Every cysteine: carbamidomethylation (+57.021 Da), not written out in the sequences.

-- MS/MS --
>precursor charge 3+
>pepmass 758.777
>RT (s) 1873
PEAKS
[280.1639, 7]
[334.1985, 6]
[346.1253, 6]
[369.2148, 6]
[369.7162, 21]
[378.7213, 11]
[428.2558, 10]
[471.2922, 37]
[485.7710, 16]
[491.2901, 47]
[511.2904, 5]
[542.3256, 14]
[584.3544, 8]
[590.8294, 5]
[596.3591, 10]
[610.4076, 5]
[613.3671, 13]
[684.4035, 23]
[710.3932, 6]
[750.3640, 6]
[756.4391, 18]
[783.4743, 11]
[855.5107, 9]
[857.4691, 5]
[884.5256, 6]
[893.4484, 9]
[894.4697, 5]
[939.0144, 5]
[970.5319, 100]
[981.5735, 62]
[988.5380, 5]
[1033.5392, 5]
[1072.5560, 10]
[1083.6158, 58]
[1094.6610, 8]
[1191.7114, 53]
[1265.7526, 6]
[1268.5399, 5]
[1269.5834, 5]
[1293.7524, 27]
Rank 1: RLAGSVTAVDIPLPTVAAAPVQK
How sure: 0.99
Other candidates: none close
Monoisotopic mass: 2273.3107 Da | Explained intensity: 87% | Bonds covered: 13 of 22 | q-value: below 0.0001 | Observed mass: 2273.309 Da
Labelled peaks:
b10	970.5319
y10	981.5735
b11	1083.6158
y12	1191.7114
y10^2+	491.2901
y4	471.2922
b13	1293.7524
y7	684.4035
b8-H2O^2+	369.7162
b8	756.4391
b10^2+	485.7710
y5	542.3256
y6	613.3671
y8	783.4743
b8^2+	378.7213
b9^2+	428.2558
y12^2+	596.3591
b9	855.5107
b6	584.3544
y11	1094.6610
a13	1265.7526
internal PTVA	369.2148
y9	884.5256
b7-H2O^2+	334.1985
internal PTVAAA	511.2904

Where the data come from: The sample under study is from Myxococcus xanthus DK 1622. Sample conditions: strain: DK1622 background; material: cells. Protease used: trypsin. The peptide ions were fragmented by HCD; the mass spectrometer was Orbitrap Exploris 480.